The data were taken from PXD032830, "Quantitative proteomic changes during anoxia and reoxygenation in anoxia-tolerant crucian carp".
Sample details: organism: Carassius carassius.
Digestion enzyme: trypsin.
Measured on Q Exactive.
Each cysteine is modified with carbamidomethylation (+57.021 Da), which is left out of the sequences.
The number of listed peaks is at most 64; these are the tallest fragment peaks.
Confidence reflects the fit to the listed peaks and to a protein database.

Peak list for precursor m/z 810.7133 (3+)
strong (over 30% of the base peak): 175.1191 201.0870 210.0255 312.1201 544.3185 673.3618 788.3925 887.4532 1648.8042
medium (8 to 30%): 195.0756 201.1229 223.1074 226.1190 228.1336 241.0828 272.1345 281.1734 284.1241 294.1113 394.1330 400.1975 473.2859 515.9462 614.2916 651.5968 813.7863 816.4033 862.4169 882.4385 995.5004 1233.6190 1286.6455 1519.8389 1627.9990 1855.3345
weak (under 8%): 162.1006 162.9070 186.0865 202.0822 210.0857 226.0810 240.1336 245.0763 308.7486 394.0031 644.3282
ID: (-17.03)-QEAENNLNTFRQDVDEAALNR
Estimated confidence: high
Chemical formula: C100H156N32O39 | Error: -1.1 ppm | Share of listed intensity explained: 66% | Backbone bonds with an ion: 11 of 20 | Order taken from the database: Q1-E2, N5-L7, N8-F10, R11-D13, A18-N20
Marked peaks: y1 at 175.1191; y4 at 473.2859; y5 at 544.3185; y6 at 673.3618; y7 at 788.3925; y8 at 887.4532; y11 at 1286.6455; y14 at 1648.8042; y17++ at 995.5004; b2 at 241.0828; b3 at 312.1201; y2-NH3 at 272.1345; y14-NH3++ at 816.4033; b3-H2O at 294.1113; a3 at 284.1241; EA internal at 201.0870; NL internal at 228.1336; DE internal at 245.0763; RQD internal at 400.1975